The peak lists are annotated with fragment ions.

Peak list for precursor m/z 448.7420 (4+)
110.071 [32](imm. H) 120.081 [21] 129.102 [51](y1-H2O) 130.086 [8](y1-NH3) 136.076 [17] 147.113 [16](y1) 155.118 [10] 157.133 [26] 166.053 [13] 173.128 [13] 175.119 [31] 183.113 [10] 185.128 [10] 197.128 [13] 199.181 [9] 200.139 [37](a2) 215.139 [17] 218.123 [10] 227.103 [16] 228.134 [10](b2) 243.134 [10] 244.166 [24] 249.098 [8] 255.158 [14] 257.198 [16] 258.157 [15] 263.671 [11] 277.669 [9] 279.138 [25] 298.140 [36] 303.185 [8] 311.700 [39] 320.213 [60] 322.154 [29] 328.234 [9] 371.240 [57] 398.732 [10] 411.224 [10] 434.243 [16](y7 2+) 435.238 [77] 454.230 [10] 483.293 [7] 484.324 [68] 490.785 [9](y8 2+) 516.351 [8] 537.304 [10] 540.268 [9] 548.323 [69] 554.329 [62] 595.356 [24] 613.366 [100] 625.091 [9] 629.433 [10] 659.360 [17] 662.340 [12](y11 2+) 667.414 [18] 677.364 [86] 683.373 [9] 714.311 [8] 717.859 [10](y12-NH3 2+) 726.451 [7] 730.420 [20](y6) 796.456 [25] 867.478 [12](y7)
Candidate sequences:
1) NLLQNNDIHAEINRK (90%)
Elemental formula: C75H126N26O25; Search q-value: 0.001; Precursor neutral mass: 1790.939 Da; Termini: one end was not made by the enzyme; Order not shown by the fragments: N1-L2, L3-Q4, N5-D7, A10-R14

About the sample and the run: The protease used was trypsin. Tandem mass spectra were obtained on Orbitrap Exploris 480 by means of HCD fragmentation.